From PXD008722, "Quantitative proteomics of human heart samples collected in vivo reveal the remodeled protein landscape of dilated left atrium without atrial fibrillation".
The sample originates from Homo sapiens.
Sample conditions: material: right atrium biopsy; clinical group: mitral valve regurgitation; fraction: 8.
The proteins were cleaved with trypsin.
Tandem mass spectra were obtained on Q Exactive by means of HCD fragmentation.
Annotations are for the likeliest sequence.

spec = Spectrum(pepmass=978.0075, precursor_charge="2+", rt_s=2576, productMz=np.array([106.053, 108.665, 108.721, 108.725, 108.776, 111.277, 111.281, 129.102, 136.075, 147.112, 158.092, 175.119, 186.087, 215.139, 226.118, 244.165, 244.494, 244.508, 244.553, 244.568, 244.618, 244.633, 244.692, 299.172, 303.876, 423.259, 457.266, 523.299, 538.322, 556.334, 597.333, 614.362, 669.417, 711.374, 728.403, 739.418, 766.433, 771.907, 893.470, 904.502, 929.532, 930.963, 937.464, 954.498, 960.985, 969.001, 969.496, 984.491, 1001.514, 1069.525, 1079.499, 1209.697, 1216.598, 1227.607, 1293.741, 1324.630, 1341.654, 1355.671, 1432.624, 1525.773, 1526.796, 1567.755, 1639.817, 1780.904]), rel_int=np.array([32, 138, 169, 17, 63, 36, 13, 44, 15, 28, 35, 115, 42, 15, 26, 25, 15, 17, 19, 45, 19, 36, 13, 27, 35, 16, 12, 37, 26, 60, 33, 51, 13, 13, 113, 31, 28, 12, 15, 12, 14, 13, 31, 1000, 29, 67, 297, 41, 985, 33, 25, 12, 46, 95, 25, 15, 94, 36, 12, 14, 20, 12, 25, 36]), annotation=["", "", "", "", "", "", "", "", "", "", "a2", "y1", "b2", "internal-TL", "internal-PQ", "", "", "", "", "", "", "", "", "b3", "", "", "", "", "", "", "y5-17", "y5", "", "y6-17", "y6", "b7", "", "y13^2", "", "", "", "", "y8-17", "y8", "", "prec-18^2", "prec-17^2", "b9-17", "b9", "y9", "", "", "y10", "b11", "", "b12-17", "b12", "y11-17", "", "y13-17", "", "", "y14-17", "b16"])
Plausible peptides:
#1 NALNGIRFDPENPQTLR (confidence 99%)
PTMs: none
Calculated mass: 1954.0021 Da
Mass error: -0.8 ppm
Explained intensity: 74%
Cleavages seen: 9 of 16
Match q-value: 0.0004
From protein: RNA-binding protein with multiple splicing 2 (RBPMS2, Q6ZRY4)
Residues: 86-102
Observed mass: 1954.000 Da
Order taken from the database: N1-A2, G5-R7, P10-E11, P13-L16